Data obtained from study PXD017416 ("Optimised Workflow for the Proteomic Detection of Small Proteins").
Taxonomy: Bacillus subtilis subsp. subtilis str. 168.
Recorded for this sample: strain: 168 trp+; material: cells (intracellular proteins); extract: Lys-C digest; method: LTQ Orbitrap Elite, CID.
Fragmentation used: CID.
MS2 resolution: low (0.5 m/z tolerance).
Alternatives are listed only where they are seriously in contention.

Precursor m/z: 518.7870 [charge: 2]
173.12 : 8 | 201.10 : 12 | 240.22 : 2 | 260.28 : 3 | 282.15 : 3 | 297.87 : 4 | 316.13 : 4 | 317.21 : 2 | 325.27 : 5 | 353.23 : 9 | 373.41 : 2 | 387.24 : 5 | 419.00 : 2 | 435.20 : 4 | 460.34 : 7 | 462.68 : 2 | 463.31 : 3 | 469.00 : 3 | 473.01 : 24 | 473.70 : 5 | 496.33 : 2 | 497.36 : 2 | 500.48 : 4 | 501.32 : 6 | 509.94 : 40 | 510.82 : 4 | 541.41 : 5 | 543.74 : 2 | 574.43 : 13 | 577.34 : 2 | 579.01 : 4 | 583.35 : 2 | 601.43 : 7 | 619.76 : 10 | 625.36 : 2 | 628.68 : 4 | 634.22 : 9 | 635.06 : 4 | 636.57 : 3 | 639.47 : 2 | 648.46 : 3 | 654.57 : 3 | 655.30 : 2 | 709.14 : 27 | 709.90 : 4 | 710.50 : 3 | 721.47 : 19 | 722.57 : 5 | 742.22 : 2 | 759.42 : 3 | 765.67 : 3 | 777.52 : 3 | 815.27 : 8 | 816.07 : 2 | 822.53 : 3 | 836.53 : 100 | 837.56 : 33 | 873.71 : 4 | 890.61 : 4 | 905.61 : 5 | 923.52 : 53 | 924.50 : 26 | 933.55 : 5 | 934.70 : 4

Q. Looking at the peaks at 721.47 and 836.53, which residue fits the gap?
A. The spacing of 115.06 matches aspartate (D), whose residue mass is 115.03.

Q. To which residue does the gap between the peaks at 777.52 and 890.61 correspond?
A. The two peaks differ by 113.09; this matches leucine or isoleucine (L/I), residue mass 113.08.

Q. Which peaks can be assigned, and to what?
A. 260.28 y2+; 373.41 y3+; 460.34 y4+; 574.43 y5+; 721.47 y6+; 836.53 y7+; 923.52 y8+; 201.10 b2+; 316.13 b3+; 463.31 b4+; 577.34 b5+; 777.52 b7+; 890.61 b8+; 905.61 y8-H2O+; 759.42 b7-H2O+; 173.12 a2+; 509.94 precursor-H2O++; 722.57 y6+ 13C; 837.56 y7+ 13C; 924.50 y8+ 13C

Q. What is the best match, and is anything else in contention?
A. ISDFNSILK
How sure: almost certain

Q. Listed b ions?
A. b2, b3, b4, b5, b7 and b8.

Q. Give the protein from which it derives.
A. Enoyl-[acyl-carrier-protein] reductase [NADH] FabI (fabI, P54616), residues 202 to 210.

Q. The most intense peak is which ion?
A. The peak at m/z 836.53 is y7+: the last 7 residues (DFNSILK), charge 1+.